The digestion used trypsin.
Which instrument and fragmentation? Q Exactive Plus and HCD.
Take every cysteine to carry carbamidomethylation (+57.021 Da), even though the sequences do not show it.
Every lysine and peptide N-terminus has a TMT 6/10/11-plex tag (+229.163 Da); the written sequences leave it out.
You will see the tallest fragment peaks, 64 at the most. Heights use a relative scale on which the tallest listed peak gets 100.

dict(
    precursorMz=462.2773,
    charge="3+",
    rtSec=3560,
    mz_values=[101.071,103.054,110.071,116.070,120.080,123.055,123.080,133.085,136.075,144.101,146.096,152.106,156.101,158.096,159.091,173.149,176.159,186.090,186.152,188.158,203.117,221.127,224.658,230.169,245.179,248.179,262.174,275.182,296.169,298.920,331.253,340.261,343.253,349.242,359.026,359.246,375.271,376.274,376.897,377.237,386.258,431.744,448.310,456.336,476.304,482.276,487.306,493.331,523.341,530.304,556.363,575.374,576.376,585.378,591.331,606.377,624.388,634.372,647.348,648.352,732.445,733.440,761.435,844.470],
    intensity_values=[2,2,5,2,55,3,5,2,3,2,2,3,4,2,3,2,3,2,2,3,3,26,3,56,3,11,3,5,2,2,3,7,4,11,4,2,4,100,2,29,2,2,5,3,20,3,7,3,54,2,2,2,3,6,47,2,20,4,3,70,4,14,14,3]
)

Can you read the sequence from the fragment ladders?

The uncharged mass of the precursor at m/z 462.2773 (3+) is 1383.810 Da.

Reading from the C-terminal end, the y series starts at water plus a proton (19.018):
y1 376.274: +357.256 = K(+229.16)
y2 523.341: +147.067 = F
y3 624.388: +101.047 = T
Between the last y ion and the whole peptide (MH+): 760.43 = an unread stretch

b ladder as read from the N-terminus, with a proton (1.007) as the base:
b1 377.237: +376.230 = F with the terminal +229.16
b2 476.304: +99.067 = V
b3 591.331: +115.027 = D
b4 648.352: +57.021 = G
b5 761.435: +113.083 = L/I
End of the b ladder to MH+ - H2O: 605.37 = an unread stretch

The peptide that matches is FVDGLTFK, with a calculated mass of 1383.817 Da. Telling L from I takes more than these masses.

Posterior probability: 0.99
Matched peaks: imm F (120.080), whole tag (230.169), y2++ (262.174), a1 (349.242), y1-NH3 (359.246), y1 (376.274), b1 (377.237), a2 (448.310), b2 (476.304), y2 (523.341), b3 (591.331), y3-H2O (606.377), y3 (624.388), b4 (648.352), a5 (733.440), b5 (761.435), b6-H2O (844.470)